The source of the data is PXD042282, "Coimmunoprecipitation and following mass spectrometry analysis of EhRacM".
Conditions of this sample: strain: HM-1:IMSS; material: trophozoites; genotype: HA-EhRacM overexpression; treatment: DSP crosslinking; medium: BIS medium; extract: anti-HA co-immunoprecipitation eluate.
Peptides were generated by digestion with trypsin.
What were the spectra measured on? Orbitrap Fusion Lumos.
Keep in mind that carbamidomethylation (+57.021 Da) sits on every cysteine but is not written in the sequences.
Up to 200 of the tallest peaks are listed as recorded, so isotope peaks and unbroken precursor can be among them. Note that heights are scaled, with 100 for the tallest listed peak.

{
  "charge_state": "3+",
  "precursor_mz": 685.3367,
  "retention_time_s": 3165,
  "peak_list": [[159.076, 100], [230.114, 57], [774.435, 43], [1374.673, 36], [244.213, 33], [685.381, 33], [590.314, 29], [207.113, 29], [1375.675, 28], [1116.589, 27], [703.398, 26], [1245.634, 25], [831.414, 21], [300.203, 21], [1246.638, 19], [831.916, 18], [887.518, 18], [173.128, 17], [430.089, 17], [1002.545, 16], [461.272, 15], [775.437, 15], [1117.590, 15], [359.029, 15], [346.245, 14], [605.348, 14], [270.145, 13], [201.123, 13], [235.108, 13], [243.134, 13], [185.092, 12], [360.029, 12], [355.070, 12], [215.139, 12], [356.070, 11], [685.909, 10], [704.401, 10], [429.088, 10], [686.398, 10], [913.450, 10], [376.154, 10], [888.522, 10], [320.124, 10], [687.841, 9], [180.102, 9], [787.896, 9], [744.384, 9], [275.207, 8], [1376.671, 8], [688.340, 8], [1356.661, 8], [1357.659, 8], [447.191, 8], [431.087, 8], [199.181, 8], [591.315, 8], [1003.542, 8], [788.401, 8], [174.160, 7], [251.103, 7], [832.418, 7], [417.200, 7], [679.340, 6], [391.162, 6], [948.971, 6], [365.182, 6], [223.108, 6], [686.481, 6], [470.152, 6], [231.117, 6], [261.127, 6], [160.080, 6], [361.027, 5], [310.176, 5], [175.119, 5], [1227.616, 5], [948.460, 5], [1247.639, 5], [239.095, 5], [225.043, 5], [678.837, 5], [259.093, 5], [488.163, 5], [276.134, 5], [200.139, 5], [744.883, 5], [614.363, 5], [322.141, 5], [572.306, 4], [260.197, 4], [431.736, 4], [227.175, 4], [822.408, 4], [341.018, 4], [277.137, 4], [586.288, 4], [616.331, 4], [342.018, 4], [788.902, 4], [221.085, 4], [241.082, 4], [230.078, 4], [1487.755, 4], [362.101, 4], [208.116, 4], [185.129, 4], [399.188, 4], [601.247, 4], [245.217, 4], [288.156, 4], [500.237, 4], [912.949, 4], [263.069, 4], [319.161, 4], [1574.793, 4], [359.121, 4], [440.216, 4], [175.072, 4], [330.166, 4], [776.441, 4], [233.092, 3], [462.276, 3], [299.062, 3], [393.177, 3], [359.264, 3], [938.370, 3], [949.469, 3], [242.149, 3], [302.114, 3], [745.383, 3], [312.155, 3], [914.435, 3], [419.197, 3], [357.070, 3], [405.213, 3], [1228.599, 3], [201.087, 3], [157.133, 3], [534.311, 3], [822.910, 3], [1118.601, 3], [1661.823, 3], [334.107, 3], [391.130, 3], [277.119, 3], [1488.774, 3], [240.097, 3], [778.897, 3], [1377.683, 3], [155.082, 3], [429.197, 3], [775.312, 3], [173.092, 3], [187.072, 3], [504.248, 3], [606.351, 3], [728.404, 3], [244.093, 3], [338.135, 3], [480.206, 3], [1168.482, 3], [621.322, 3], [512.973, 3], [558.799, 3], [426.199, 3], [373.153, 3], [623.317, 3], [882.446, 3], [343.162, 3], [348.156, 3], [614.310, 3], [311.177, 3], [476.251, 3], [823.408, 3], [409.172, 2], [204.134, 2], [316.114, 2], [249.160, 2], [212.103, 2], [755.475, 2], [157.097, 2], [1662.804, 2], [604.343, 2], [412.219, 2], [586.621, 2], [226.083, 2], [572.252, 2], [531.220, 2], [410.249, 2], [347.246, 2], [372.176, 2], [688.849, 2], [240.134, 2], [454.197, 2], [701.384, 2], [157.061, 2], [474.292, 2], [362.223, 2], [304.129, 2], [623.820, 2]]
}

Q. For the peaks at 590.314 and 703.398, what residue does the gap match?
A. Taking the difference yields 113.084, in agreement with leucine or isoleucine (L/I), residue mass 113.084.

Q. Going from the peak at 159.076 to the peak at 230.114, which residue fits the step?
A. Taking the difference yields 71.038, in agreement with alanine (A), residue mass 71.037.

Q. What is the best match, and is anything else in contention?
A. SAAYSSIEENDLAIEDAKK (confident, 99%)

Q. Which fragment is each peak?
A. 275.21 is y2 | 346.25 is y3 | 461.27 is y4 | 590.31 is y5 | 703.40 is y6 | 774.44 is y7 | 887.52 is y8 | 1002.55 is y9 | 1116.59 is y10 | 558.80 is y10++ | 1245.63 is y11 | 623.32 is y11++ | 1374.67 is y12 | 687.84 is y12++ | 1487.76 is y13 | 744.38 is y13++ | 1574.79 is y14 | 787.90 is y14++ | 1661.82 is y15 | 831.41 is y15++ | 912.95 is y16++ | 948.46 is y17++ | 159.08 is b2 | 230.11 is b3 | 393.18 is b4 | 480.21 is b5 | 572.31 is y5-H2O | 1227.62 is y11-H2O | 1228.60 is y11-NH3 | 614.31 is y11-H2O++ | 1356.66 is y12-H2O | 678.84 is y12-H2O++ | 778.90 is y14-H2O++ | 822.41 is y15-H2O++ | 212.10 is b3-H2O | 365.18 is a4 | 157.06 is int. SS-H2O | 157.13 is int. LA-CO | 173.13 is int. SI-CO | 175.07 is int. SS | 185.13 is int. LA | 187.07 is int. DA | 200.14 is int. AK | 201.12 is int. SI | 207.11 is int. AY-CO | 215.14 is int. IE-CO | 223.11 is int. YS-CO | 226.08 is int. EN-H2O | 230.08 is int. ND | 233.09 is int. YS-H2O | 235.11 is int. AY | 241.08 is int. EE-H2O | 243.13 is int. IE | 244.09 is int. EN | 251.10 is int. YS | 259.09 is int. EE | 270.15 is int. SSI-H2O | 288.16 is int. SSI | 304.13 is int. AYS-H2O | 312.16 is int. SIE-H2O | 316.11 is int. EDA | 320.12 is int. YSS-H2O | 322.14 is int. AYS | 330.17 is int. SIE | 338.14 is int. YSS | 343.16 is int. NDL | 359.12 is int. END | 372.18 is int. IEE | 409.17 is int. AYSS | 417.20 is int. SSIE | 429.20 is int. AIED | 488.16 is int. EEND | 160.08 is b2 isotope | 208.12 is int. AY-CO isotope | 231.12 is b3 isotope | 347.25 is y3 isotope | 462.28 is y4 isotope | 591.32 is y5 isotope | 623.82 is y11++ isotope | 679.34 is y12-H2O++ isotope | 688.34 is y12++ isotope | 704.40 is y6 isotope | 744.88 is y13++ isotope | 745.38 is y13++ 2nd isotope | 775.44 is y7 isotope | 776.44 is y7 2nd isotope | 788.40 is y14++ isotope | 788.90 is y14++ 2nd isotope | 822.91 is y15-H2O++ isotope | 823.41 is y15-H2O++ 2nd isotope | 831.92 is y15++ isotope | 832.42 is y15++ 2nd isotope | 888.52 is y8 isotope | 1003.54 is y9 isotope | 1117.59 is y10 isotope | 1118.60 is y10 2nd isotope | 1246.64 is y11 isotope | 1247.64 is y11 2nd isotope | 1357.66 is y12-H2O isotope | 1375.68 is y12 isotope | 1376.67 is y12 2nd isotope | 1377.68 is y12 3rd isotope

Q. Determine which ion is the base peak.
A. At m/z 159.076 the ion is b2, which denotes the first 2 residues (SA), charge 1+.

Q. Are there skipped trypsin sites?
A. 1 found, after K18.

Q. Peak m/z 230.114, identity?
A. The ion at m/z 230.114 is b3, corresponding to the first 3 residues (SAA), charge 1+.

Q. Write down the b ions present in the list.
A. b2, b3, b4 and b5.